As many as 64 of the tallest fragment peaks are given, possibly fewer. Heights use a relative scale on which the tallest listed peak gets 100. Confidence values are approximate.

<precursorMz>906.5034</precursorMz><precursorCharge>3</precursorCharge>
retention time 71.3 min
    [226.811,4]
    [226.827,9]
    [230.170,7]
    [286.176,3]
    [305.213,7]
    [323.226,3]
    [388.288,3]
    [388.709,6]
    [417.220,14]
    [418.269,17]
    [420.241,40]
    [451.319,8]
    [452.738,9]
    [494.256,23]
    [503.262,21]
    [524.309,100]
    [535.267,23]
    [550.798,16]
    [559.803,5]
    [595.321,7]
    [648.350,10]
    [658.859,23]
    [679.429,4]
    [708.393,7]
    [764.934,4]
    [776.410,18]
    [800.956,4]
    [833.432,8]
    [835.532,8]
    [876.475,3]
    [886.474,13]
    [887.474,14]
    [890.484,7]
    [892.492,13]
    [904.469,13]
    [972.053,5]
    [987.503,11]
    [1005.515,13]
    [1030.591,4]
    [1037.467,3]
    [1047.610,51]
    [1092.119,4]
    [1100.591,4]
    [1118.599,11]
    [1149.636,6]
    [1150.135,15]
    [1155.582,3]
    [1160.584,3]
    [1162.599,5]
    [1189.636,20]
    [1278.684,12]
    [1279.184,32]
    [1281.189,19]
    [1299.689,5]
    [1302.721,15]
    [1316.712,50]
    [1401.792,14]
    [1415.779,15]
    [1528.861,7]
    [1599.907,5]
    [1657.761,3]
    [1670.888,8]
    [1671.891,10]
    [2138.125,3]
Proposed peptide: (tmtpro)-N(deam)DLQGATLAIVPGDPDRVEK(tmtpro)
Confidence: 99%
Lower-ranked matches: -
Molecular formula: C106[13C]14H199N27[15N]4O39 | Theoretical neutral mass: 2716.4893 Da | Error: -0.3 ppm | Cleavages seen: 16 of 19 | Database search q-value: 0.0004 | Neutral mass: 2716.488 Da
Fragment annotation:
ATL internal 286.176
intact tag 305.213
y4++ 418.269
b1 420.241
y1 451.319
y6++ 524.309
b2 535.267
b3 648.350
y9++ 658.859
y3 679.429
y10++ 708.393
y11++ 764.934
b4 776.410
b5 833.432
y4 835.532
a6 876.475
b6 904.469
b7-H2O 987.503
b7 1005.515
y6-NH3 1030.591
y6 1047.610
y18++ 1092.119
b8-H2O 1100.591
b8 1118.599
y19++ 1149.636
y19++ 13C 1150.135
b9 1189.636
y9-NH3 1299.689
b10 1302.721
y9 1316.712
b11 1401.792
y10 1415.779
y11 1528.861
y12 1599.907
b14 1670.888
b14 13C 1671.891
b18 2138.125

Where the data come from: Enzyme: trypsin. The peptides were measured on Orbitrap Fusion Lumos.